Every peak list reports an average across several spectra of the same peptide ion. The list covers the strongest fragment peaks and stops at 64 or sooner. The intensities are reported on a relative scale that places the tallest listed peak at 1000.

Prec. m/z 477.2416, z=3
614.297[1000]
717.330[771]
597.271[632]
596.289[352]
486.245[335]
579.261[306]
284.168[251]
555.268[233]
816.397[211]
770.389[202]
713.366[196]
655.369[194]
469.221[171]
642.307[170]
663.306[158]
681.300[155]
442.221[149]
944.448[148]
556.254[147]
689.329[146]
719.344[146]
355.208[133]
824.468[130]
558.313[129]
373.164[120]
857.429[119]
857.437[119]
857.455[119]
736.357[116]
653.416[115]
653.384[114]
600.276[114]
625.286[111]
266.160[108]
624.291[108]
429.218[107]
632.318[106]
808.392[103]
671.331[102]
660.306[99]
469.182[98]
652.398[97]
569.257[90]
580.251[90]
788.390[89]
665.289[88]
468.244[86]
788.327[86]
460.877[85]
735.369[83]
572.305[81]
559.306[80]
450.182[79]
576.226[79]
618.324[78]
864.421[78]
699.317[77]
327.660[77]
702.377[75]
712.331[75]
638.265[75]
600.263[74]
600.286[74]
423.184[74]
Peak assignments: y2 +HK (284.168), y3 +A (355.208), y5 +QM (614.297), y6 +V (713.366), y7 +G (770.389), y8 +S (857.429), y8^2 (429.218), b3 +KED (373.164), b4 +L (486.245), b6 +SS (660.306), b7 +G (717.330), b8 +V (816.397), b9 +Q (944.448), b12^2 +MAH (642.307), y2-H2O (266.160), y5-NH3 (597.271), b4-H2O (468.244), b4-NH3 (469.221), b5-H2O (555.268), b5-NH3 (556.254), b7-H2O (699.317), a6 (632.318), a7 (689.329)
First choice: KEDLSSGVQMAHK - 0.99
Modifications: none
Chemical formula: C59H100N18O21S
Calculated monoisotopic mass: 1428.7031 Da
Matched intensity: 55%
Residues the ladder does not order: K1-D3

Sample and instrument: The sample was taken from Zea mays. Fragmentation | CID.